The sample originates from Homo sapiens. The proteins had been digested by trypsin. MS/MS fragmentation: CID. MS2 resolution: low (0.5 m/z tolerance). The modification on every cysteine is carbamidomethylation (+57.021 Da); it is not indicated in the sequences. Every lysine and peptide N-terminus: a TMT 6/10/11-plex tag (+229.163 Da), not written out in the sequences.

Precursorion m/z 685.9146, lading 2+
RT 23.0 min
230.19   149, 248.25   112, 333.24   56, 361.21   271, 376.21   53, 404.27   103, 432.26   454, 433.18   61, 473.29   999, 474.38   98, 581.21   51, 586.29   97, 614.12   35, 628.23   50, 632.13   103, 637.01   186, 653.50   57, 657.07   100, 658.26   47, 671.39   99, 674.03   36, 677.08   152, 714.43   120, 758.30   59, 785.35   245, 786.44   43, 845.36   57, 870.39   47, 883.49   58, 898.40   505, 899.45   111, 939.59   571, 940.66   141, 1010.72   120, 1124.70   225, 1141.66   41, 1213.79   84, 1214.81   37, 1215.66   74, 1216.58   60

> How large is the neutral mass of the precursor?
From (m/z − 1.00728) × 2 we get 1369.815 Da.

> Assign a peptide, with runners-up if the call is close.
1. MAPGAGAIPK (99%)

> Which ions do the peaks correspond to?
{"333.24": "a1", "361.21": "b1", "376.21": "y1", "404.27": "a2", "432.26": "b2", "433.18": "b2 isotope", "473.29": "y2", "474.38": "y2 isotope", "586.29": "b4 or y3", "657.07": "b5 or y4", "677.08": "prec-H2O++", "714.43": "y5 or b6", "785.35": "b7 or y6", "870.39": "a8", "898.40": "b8", "899.45": "b8 isotope", "939.59": "y8", "940.66": "y8 isotope", "1010.72": "y9"}

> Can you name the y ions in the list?
y1, y2, y8 and y9.

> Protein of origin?
Insulin receptor substrate 4 (IRS4, O14654), residues 782 to 791.

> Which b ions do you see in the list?
b1, b2 and b8.

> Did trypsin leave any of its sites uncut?
None were missed.